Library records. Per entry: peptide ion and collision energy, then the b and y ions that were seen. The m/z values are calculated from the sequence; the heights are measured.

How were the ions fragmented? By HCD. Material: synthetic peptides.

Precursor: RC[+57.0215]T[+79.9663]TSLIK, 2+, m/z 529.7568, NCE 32
147.113 999 y1
260.197 500 y2
317.139 150 b2
343.620 30 b5++
373.281 70 y3
460.313 60 y4
498.153 70 b3
561.361 240 y5
599.201 70 b4
686.233 280 b5
799.317 490 b6
912.401 430 b7

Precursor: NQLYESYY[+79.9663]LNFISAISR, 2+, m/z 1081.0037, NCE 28
175.119 40 y1
243.109 999 b2
262.151 230 y2
356.193 849 b3
375.235 100 y3
446.272 110 y4
519.256 120 b4
533.304 480 y5
646.388 210 y6
648.299 100 b5
793.457 140 y7
907.500 280 y8
1020.584 240 y9
1141.424 30 b8
1263.613 340 y10
1426.677 200 y11
1513.709 490 y12
1642.751 200 y13
1805.815 250 y14

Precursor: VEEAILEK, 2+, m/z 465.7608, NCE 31
147.113 170 y1
229.118 559 b2
276.155 290 y2
358.161 60 b3
389.239 529 y3
429.198 40 b4
502.324 190 y4
573.361 300 y5
702.403 999 y6
831.446 789 y7

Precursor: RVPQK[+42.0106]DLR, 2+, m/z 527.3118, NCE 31
175.119 90 y1
256.177 40 b2
288.203 999 y2
399.727 30 y6++
481.288 20 b4
651.394 20 b5
766.421 909 b6
798.447 90 y6
879.505 40 b7
897.515 60 y7

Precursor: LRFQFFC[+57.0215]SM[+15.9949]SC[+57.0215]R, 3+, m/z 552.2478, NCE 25
175.119 90 y1
270.192 50 b2
273.163 70 b4++
285.112 30 y4++
328.628 140 y5++
335.150 50 y2
346.698 170 b5++
408.643 320 y6++
417.261 30 b3
420.232 170 b6++
422.182 330 y3
482.178 150 y7++
500.247 90 b7++
543.763 30 b8++
545.319 460 b4
555.712 40 y8++
569.217 270 y4
617.281 20 b9++
656.249 949 y5
692.388 999 b5
771.326 10 y11++
816.280 839 y6
839.456 490 b6
963.348 130 y7
999.487 90 b7
1086.519 30 b8
1110.417 30 y8

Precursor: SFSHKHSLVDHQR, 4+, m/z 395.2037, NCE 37
175.119 270 y1
220.622 170 y3++
235.108 60 b2
242.122 50 b6+++
278.135 70 y4++
303.178 300 y2
327.670 60 y5++
384.212 20 y6++
419.558 30 y10+++
427.728 30 y7++
440.236 999 y3
496.257 90 y8++
555.263 480 y4
560.305 20 y9++
638.315 10 b11++
654.332 350 y5
672.350 30 y11++
724.353 20 b6
767.416 130 y6
854.448 230 y7
991.507 70 y8

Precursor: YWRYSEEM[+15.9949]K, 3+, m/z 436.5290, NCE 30
147.113 363 y1
294.148 272 y2
350.150 61 b2
423.191 61 y3
479.719 424 y7++
506.251 91 b3
552.233 61 y4
572.758 999 y8++
639.265 61 y5
802.329 30 y6
885.389 61 b6

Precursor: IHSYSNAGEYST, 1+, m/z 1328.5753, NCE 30
251.150 999 b2
338.182 679 b3
370.161 60 y3
501.246 180 b4
588.278 190 b5
702.321 420 b6
773.358 719 b7
828.337 70 y8
830.379 320 b8
959.422 779 b9
991.400 100 y9
1078.432 100 y10
1122.485 470 b10
1209.517 240 b11
1215.491 280 y11

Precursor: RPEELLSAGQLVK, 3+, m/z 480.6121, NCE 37
147.113 140 y1
246.181 120 y2
254.161 90 b2
256.627 10 b4++
359.265 110 y3
383.204 120 b3
413.227 20 b7++
487.324 20 y4
512.246 999 b4
544.345 290 y5
615.382 170 y6
625.330 859 b5
702.414 420 y7
738.414 150 b6
815.499 40 y8
825.446 30 b7

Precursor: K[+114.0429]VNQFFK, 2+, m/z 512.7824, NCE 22
147.113 809 y1
294.181 260 y2
342.214 420 b2
441.250 170 y3
456.257 350 b3
569.308 110 y4
584.315 120 b4
683.351 999 y5
731.383 280 b5
782.420 120 y6
878.452 290 b6